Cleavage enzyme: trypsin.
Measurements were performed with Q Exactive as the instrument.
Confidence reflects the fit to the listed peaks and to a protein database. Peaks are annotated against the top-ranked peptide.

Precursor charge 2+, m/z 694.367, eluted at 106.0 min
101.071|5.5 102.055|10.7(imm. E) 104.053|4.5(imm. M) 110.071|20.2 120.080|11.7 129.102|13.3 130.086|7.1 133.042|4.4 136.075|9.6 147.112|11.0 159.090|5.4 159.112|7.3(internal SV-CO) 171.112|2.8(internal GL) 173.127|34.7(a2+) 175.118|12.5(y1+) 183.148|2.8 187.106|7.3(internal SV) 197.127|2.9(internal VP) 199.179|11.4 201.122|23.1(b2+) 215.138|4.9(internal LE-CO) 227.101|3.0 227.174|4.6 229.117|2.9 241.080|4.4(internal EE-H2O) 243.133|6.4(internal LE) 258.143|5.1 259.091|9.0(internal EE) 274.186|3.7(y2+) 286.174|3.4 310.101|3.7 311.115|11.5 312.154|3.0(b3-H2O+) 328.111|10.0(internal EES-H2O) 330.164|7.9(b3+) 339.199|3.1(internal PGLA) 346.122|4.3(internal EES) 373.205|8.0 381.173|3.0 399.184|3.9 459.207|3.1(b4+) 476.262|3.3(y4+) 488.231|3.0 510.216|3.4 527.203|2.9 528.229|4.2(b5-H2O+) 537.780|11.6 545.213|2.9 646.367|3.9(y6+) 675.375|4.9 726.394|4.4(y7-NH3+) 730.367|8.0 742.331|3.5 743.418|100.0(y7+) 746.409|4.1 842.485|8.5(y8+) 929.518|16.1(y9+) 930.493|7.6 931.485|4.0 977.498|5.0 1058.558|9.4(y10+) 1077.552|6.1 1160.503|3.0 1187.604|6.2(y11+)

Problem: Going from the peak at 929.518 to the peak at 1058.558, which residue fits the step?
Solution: Gap: 129.040 | Match: glutamate (E) | Residue mass: 129.043

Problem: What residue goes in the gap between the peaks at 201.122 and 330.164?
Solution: With a residue mass of 129.043, glutamate (E) matches the gap of 129.042.

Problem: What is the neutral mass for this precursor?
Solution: The m/z less the proton mass (1.00728), all multiplied by 2, is 1386.719 Da.

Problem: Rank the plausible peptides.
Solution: SLEESVPGLAMVR, 0.99

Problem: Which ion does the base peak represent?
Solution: m/z 743.418 is labelled y7+, which refers to the last 7 residues (PGLAMVR), charge 1+.